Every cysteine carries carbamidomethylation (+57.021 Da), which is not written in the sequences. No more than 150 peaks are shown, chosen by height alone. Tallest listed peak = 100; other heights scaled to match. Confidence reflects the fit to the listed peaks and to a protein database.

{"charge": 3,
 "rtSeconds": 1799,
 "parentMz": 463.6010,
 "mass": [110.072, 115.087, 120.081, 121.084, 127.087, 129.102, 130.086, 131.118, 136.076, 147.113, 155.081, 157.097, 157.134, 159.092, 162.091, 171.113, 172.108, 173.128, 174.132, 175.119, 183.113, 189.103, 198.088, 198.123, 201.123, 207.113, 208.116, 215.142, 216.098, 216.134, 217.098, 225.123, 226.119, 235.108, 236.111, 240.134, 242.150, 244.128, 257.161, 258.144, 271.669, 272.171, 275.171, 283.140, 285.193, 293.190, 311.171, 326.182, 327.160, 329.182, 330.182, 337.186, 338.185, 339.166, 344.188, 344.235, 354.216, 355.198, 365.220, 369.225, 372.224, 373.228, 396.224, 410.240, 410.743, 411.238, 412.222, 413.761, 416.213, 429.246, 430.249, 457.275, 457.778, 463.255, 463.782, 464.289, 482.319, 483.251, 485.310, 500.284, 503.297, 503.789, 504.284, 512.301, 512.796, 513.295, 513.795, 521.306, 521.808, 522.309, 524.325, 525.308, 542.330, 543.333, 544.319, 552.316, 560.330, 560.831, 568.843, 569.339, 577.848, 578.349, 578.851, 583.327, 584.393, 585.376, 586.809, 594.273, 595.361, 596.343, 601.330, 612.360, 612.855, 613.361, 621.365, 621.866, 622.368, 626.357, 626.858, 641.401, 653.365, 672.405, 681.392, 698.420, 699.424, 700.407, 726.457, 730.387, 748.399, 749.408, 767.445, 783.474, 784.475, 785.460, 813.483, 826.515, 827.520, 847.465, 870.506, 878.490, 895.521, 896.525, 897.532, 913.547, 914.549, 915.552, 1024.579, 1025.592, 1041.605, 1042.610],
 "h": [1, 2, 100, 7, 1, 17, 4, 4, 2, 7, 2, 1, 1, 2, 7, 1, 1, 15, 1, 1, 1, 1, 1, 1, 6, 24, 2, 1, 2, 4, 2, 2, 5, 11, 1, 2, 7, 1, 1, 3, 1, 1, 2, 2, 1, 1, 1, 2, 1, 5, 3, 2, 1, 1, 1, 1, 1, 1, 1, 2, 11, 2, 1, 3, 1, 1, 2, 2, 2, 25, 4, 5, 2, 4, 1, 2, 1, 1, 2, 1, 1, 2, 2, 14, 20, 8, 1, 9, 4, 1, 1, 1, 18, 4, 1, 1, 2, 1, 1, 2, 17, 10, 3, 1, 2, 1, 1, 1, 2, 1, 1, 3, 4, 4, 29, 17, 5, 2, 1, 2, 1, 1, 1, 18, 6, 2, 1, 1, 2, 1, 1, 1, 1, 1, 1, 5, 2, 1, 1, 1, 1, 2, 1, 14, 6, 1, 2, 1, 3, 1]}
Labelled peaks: y1 +K at 147.113, y2 +Q at 275.171, y3 +P at 372.224, y4 +G at 429.246, y5 +L at 542.330, y5^2 at 271.669, y6 +V at 641.401, y7 +G at 698.420, y8 +K at 826.515, y8^2 at 413.761, y9 +S at 913.547, y9^2 at 457.275, y10 +Q at 1041.605, y10^2 at 521.306, y11^2 +L at 577.848, y12^2 +S at 621.365, b2 +FS at 235.108, b7 at 748.399, b8 +V at 847.465, y1-H2O at 129.102, y1-NH3 at 130.086, y2-H2O at 257.161, y2-NH3 at 258.144, y3-H2O at 354.216, y3-NH3 at 355.198, y4-H2O at 411.238, y4-NH3 at 412.222, y5-NH3 at 525.308, y7-NH3 at 681.392, y9-NH3 at 896.525, y10-NH3 at 1024.579, y10-H2O^2 at 512.301, y10-NH3^2 at 512.796, y11-H2O^2 at 568.843, y11-NH3^2 at 569.339, y12-H2O^2 at 612.360, y12-NH3^2 at 612.855, b2-H2O at 217.098, b6-H2O^2 at 337.186, b7-H2O at 730.387, b10-H2O^2 at 500.284, a2 at 207.113, internal GP-CO at 127.087, internal GP at 155.081, internal GV at 157.097, internal LG at 171.113, internal SL-CO at 173.128, internal SL-H2O at 183.113, internal QS-H2O at 198.088, internal PQ-CO at 198.123, internal SL at 201.123, internal QS at 216.098, internal SK at 216.134, internal PQ at 226.119, internal LQ at 242.150, internal GPQ at 283.140, internal KGV at 285.193, internal SLQ-H2O at 311.171, internal SLQ at 329.182, internal LGPQ at 396.224, internal SLQS at 416.213, F immonium at 120.081, F immonium M+1 at 121.084, internal SL-CO M+1 at 174.132, a2 M+1 at 208.116, b2 M+1 at 236.111, y3 M+1 at 373.228, y4 M+1 at 430.249, y9^2 M+1 at 457.778, y10-NH3^2 M+1 at 513.295, y10-NH3^2 M+2 at 513.795, y10^2 M+1 at 521.808, y10^2 M+2 at 522.309, y5 M+1 at 543.333, y11^2 M+1 at 578.349, y11^2 M+2 at 578.851, y12-NH3^2 M+1 at 613.361, y12^2 M+1 at 621.866, y12^2 M+2 at 622.368, y7 M+1 at 699.424, b7 M+1 at 749.408, y8 M+1 at 827.520, y9-NH3 M+1 at 897.532, y9 M+1 at 914.549, y9 M+2 at 915.552, y10 M+1 at 1042.610
ID: FSLQSKGVLGPQK [99%]
PTMs: none
Monoisotopic mass: 1387.7823 Da
Explained intensity: 85%
Bonds covered: 12 of 12
Stretches of unproven order: none

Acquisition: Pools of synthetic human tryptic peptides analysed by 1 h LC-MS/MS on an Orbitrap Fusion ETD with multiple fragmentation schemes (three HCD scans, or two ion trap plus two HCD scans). Recorded for this sample: run type: standard. Fragmentation mode: HCD. Sample: chemically synthesised peptides.